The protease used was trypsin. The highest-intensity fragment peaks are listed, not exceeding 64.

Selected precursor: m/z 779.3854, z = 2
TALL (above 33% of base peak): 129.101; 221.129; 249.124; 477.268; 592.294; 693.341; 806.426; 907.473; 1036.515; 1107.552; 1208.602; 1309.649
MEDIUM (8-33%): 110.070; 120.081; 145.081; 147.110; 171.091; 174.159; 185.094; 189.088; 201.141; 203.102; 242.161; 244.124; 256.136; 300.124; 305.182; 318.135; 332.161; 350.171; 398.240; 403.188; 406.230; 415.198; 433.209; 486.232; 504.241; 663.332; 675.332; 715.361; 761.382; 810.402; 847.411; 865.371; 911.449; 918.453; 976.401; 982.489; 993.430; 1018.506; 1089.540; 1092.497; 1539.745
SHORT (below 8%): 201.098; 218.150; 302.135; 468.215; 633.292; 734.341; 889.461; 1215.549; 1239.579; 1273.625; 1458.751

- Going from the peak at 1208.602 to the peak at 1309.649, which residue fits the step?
  For a gap of 101.047, the match is threonine (T), with residue mass 101.048.

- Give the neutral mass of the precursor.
  Computed: 1556.756 Da. Method: (m/z − 1.00728) × 2.

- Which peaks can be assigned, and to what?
  218.150 y(2) | 305.182 y(3) | 406.230 y(4) | 477.268 y(5) | 592.294 y(6) | 693.341 y(7) | 806.426 y(8) | 907.473 y(9) | 1036.515 y(10) | 1107.552 y(11) | 1208.602 y(12) | 1309.649 y(13) | 249.124 b(2) | 350.171 b(3) | 129.101 y(1)-H2O | 675.332 y(7)-H2O | 889.461 y(9)-H2O | 1018.506 y(10)-H2O | 1089.540 y(11)-H2O | 332.161 b(3)-H2O | 433.209 b(4)-H2O | 504.241 b(5)-H2O | 633.292 b(6)-H2O | 734.341 b(7)-H2O | 221.129 a(2) | 185.094 internal TT-H2O | 189.088 internal TS | 203.102 internal TT | 302.135 internal TAE | 120.081 imm(F)

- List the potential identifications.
  - TFTTAETITN(+0.98)ATSAK - very high, 99%

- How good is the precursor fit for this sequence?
  -0.5 ppm, based on a calculated m/z of 779.3858.

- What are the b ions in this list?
  b2 and b3.

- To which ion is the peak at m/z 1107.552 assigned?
  At m/z 1107.552 the ion is y(11), which denotes the last 11 residues (AETITNATSAK), charge 1+.

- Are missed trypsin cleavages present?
  The peptide contains none.